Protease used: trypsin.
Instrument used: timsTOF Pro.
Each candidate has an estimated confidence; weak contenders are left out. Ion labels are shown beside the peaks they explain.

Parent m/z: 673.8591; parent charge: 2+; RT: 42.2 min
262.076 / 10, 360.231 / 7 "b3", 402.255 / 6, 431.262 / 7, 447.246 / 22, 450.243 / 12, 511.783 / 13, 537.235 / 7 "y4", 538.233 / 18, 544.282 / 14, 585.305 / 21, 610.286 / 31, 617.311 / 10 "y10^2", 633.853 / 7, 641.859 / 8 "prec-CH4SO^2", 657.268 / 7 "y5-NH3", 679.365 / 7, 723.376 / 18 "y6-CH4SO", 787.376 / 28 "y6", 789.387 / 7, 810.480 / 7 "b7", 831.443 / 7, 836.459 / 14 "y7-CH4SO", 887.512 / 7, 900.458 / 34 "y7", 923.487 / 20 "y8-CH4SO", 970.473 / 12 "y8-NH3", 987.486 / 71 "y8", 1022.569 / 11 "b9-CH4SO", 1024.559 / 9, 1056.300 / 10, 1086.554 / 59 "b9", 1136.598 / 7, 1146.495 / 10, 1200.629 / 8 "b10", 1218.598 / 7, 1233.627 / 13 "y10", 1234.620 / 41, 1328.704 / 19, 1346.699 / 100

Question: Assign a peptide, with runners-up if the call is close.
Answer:
1) IFVSLIHEM[Oxidation]NK: firm

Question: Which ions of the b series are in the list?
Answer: b3, b7, b9 and b10.

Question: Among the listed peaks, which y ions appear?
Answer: y4, y6, y7, y8 and y10.